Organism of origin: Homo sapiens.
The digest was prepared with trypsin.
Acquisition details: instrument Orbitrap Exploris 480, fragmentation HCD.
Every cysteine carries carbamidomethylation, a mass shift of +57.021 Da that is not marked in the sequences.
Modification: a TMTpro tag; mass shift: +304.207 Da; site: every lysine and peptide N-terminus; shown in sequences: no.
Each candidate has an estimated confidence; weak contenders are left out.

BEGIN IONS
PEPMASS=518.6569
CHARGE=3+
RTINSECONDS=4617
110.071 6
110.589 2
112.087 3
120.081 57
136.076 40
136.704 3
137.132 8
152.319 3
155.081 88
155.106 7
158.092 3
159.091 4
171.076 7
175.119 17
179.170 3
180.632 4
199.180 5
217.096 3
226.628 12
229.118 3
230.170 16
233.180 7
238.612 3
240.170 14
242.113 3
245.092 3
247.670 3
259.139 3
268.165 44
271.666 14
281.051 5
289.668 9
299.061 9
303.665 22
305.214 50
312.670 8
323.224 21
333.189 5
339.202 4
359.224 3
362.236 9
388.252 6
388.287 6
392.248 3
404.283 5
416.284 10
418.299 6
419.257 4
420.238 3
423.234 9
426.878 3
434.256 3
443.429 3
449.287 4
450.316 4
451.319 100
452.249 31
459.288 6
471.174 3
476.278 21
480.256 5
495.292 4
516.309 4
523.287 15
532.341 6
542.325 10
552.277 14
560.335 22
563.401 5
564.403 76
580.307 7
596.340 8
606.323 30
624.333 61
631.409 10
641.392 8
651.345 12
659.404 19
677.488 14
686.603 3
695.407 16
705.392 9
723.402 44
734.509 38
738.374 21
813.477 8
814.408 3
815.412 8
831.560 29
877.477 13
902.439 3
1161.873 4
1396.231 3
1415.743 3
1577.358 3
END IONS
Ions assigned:
  451.319 y1
  564.403 y2
  677.488 y3
  734.509 y4
  831.560 y5
  416.284 y5++
  452.249 b1
  523.287 b2
  624.333 b3
  723.402 b4
  877.477 b6
  459.288 b2-CH4SO
  560.335 b3-CH4SO
  606.323 b3-H2O
  659.404 b4-CH4SO
  705.392 b4-H2O
  813.477 b6-CH4SO
  495.292 a2
  596.340 a3
  695.407 a4
  268.165 internal-PGL
  305.214 intact tag
Proposed peptides:
#1 M(+15.99)ATVPGLLK - 99%
Mods: oxidation on M1
Formula: C58[13C]14H126N12[15N]4O18S
Error: -1.2 ppm
Intensity explained: 50%
Protein match: Myeloid-associated differentiation marker (MYADM, Q96S97)
Peptide ends: one end was not made by the enzyme
Order not shown by the fragments: none